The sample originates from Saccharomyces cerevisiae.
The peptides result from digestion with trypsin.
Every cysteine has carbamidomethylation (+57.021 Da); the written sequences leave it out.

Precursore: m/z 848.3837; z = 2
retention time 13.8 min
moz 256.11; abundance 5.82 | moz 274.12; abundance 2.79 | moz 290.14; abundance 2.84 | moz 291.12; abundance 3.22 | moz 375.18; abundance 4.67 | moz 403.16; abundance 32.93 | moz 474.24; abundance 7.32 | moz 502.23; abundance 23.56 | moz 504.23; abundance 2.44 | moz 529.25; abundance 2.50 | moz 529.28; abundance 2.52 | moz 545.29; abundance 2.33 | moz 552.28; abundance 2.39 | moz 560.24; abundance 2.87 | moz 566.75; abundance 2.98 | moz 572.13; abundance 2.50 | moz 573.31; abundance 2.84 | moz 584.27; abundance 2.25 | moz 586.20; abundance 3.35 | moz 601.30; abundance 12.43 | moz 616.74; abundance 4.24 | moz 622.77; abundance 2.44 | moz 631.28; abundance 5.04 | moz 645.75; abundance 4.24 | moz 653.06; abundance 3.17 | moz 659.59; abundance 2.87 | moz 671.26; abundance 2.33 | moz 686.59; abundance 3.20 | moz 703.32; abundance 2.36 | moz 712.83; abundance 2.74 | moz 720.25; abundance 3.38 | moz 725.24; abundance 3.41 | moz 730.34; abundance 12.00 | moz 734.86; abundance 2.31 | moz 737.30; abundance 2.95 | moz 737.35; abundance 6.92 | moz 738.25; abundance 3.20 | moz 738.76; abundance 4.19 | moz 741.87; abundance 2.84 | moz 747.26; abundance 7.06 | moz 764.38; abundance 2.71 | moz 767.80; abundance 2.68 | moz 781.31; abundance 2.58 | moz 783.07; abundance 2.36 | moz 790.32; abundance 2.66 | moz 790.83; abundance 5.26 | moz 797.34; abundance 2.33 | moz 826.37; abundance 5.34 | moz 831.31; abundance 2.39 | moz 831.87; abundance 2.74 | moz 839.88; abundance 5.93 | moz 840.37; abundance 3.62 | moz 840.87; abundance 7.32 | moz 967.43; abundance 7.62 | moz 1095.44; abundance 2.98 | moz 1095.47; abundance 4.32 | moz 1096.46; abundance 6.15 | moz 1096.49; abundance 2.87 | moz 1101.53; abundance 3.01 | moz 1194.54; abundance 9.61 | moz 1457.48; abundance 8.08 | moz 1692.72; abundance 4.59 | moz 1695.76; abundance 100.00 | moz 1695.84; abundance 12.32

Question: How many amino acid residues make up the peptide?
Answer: A total of 14 residues.

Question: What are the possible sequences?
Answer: CLEVVENDGVQYDR - very high, 99%

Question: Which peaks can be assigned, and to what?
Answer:
- b2-H2O+, 256.11
- y2+, 290.14
- b3+, 403.16
- a4+, 474.24
- b4+, 502.23
- a5+, 573.31
- b5+, 601.30
- b6+, 730.34
- y6+, 737.35
- b7-H2O+, 826.37
- y9+, 1095.47
- y9+ isotope, 1096.49
- y10+, 1194.54
- precursor+, 1695.76

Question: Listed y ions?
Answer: y2, y6, y9 and y10.

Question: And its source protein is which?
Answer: Pre-rRNA-processing protein IPI3 (IPI3, P53877), residues 81 to 94.